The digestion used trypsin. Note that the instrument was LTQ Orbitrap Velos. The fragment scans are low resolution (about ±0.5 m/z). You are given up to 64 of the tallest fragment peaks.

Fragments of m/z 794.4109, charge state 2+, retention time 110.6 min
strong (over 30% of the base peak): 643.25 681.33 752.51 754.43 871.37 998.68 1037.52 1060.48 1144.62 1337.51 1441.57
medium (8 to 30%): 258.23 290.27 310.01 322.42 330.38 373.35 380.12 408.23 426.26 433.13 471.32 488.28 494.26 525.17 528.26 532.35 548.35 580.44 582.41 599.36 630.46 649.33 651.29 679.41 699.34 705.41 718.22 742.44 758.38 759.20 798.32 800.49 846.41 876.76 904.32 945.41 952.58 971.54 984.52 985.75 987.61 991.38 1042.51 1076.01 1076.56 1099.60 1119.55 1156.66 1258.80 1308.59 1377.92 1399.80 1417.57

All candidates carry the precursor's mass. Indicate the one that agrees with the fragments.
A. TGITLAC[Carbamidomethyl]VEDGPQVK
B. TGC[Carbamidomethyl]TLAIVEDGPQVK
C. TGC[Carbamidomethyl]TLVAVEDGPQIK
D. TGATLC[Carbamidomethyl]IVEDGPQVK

The answer is D. The b and y ion matches total 8 for A, 8 for B, 2 for C and 10 for D.

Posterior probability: 0.98
Fragment annotation: {"b5-H2O": 426.26, "y4": 471.32, "y5": 528.26, "y6": 643.25, "b7-H2O": 699.34, "b8-H2O": 798.32, "y8": 871.37, "b9": 945.41, "y9": 984.52, "b10-H2O": 1042.51, "b10": 1060.48, "y10": 1144.62, "b14": 1441.57}